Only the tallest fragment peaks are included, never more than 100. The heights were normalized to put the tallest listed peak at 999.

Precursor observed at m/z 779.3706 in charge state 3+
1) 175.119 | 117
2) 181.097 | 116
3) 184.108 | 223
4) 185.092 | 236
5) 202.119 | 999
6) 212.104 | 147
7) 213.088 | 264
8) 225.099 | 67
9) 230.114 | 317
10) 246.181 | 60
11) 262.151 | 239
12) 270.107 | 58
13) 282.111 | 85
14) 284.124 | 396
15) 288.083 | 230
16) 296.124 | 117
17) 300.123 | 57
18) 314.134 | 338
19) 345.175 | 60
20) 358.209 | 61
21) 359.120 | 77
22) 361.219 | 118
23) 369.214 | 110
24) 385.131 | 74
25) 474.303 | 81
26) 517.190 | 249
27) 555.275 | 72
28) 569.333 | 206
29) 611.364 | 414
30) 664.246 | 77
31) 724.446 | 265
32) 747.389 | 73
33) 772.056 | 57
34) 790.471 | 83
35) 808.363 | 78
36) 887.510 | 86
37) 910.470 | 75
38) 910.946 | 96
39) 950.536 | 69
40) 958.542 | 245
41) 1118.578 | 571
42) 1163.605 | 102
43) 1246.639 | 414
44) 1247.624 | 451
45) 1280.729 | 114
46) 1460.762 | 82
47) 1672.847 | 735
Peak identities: y1 +R = 175.119, y2 +S = 262.151, y3 +V = 361.219, y4 +L = 474.303, y5 +H = 611.364, y6 +I = 724.446, y7 +Y = 887.510, y8 +A = 958.542, y9 +C[Carbamidomethyl] = 1118.578, y10 +Q = 1246.639, y12 +TI = 1460.762, y14 +PD = 1672.847, y15^2 +F = 910.470, b2 +[Carbamidomethyl]-TA = 230.114, b5 +DGD = 517.190, b2-H2O = 212.104, a2 = 202.119, int(PD-CO) = 185.092, int(PD) = 213.088, int(DGD) = 288.083, int(PDT-H2O) = 296.124, int(PDT) = 314.134, int(ADGD) = 359.120, int(PDTIQ) = 555.275
Likeliest peptide: [Carbamidomethyl]-TADGDFPDTIQC[Carbamidomethyl]AYIHLVSR
Assignment confidence: fair, 70%

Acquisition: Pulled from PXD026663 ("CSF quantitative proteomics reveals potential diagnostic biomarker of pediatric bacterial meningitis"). The origin of the sample is Homo sapiens. The protease here was trypsin. Data were collected on Q Exactive. Note that fragments of known charge are reported as if singly charged.